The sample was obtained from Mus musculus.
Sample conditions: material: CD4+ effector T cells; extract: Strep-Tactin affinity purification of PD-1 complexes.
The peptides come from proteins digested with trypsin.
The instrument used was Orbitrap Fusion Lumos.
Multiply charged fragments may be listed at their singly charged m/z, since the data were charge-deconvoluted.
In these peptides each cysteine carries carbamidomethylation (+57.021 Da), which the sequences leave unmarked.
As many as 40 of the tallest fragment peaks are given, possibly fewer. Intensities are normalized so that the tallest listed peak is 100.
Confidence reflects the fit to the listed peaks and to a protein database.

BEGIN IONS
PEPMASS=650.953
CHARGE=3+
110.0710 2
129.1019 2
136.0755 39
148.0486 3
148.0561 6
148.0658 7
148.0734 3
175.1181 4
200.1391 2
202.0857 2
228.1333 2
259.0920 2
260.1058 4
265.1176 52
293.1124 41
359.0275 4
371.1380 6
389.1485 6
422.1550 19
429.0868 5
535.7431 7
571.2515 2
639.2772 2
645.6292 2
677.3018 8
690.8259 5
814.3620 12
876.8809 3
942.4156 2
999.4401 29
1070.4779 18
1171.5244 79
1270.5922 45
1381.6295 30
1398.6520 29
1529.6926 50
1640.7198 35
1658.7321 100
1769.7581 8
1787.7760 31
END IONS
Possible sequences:
#1 YEEMQVTAGQHCDNLR (99%)
Bonds covered: 12 of 15
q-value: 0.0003
Precursor neutral mass: 1949.837 Da
Stretches of unproven order: C12-L15
Peak identities:
imm(H)	110.0710
imm(Y)	136.0755
y1	175.1181
int QV-CO	200.1391
int QV	228.1333
int EE	259.0920
int MQ	260.1058
a2	265.1176
b2	293.1124
int EMQ-H2O	371.1380
int EMQ	389.1485
b3	422.1550
y9++	535.7431
y5	677.3018
y12-H2O++	690.8259
y6	814.3620
y7	942.4156
y8	999.4401
y9	1070.4779
y10	1171.5244
y11	1270.5922
y12-NH3	1381.6295
y12	1398.6520
y13	1529.6926
y14-H2O	1640.7198
y14	1658.7321
y15-H2O	1769.7581
y15	1787.7760